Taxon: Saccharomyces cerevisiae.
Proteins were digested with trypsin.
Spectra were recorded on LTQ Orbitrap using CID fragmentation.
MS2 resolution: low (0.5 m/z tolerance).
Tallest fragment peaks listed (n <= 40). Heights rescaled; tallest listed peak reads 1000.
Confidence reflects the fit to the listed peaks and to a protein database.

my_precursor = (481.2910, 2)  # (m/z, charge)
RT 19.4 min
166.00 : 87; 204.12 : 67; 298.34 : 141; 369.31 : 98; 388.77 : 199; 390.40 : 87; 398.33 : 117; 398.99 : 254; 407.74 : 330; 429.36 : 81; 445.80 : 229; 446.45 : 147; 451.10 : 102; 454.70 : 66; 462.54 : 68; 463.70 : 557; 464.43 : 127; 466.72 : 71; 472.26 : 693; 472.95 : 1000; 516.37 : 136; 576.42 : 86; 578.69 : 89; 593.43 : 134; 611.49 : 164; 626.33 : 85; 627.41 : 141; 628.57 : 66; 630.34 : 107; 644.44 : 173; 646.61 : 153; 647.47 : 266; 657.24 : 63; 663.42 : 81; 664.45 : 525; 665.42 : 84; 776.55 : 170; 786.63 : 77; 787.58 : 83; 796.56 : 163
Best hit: ANK[Label:2H(4)]QFAK[Label:2H(4)]F (99%)
Bond coverage: 7 of 7
Species: Saccharomyces cerevisiae
Precursor neutral mass: 960.567 Da
Order not shown by the fragments: none
Explained peaks: 298.34 (y2), 369.31 (y3), 388.77 (y6++), 398.99 (b7++), 429.36 (b4-NH3), 445.80 (y7++), 472.26 (parent-H2O++), 516.37 (y4), 576.42 (b5-NH3), 593.43 (b5), 627.41 (y5-NH3), 628.57 (y5-NH3 isotope), 644.44 (y5), 647.47 (b6-NH3), 664.45 (b6), 665.42 (b6 isotope), 776.55 (y6), 796.56 (b7)